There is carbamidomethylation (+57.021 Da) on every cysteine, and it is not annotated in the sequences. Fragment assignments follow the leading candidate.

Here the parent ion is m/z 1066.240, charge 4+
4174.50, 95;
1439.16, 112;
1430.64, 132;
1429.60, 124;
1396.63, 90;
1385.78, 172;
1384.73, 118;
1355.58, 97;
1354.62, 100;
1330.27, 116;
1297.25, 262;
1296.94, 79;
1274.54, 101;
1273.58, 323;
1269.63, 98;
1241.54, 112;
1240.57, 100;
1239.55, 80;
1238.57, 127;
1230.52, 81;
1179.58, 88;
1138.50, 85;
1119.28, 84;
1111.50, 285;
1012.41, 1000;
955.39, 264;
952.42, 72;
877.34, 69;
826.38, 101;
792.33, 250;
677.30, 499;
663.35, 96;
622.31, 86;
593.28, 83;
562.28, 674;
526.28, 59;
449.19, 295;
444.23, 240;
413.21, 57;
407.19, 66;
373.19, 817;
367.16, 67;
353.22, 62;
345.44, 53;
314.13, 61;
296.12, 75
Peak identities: internal PDT-H2O = 296.12; internal PDT = 314.13; b3 = 373.19; internal PDTV = 413.21; b4 = 444.23; y4 = 449.19; internal PDTVI = 526.28; y5 = 562.28; internal PDTVIH = 663.35; y6 = 677.30; y7 = 792.33; y8 = 955.39; y9 = 1012.41; y10 = 1111.50; y24-NH3 2+ = 1396.63
Candidate: CIVAPDTVIHCEGEPIKREDEEESLNEVGYDDIGGCR with an M+1 precursor
Confidence in the match: 0.85
Modifications: only the fixed ones; Theoretical neutral mass: 4259.9046 Da; Intensity explained: 59%; Stretches of unproven order: C1-V3, P5-E27, G34-R37

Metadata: Organism(s): Homo sapiens. Sample details: material: colon mucosa biopsy (sigmoid); clinical group: ulcerative colitis (non-inflamed tissue); method: nanoLC C18, Q Exactive Plus, positive DDA, label-free. The peptide ions were fragmented by HCD.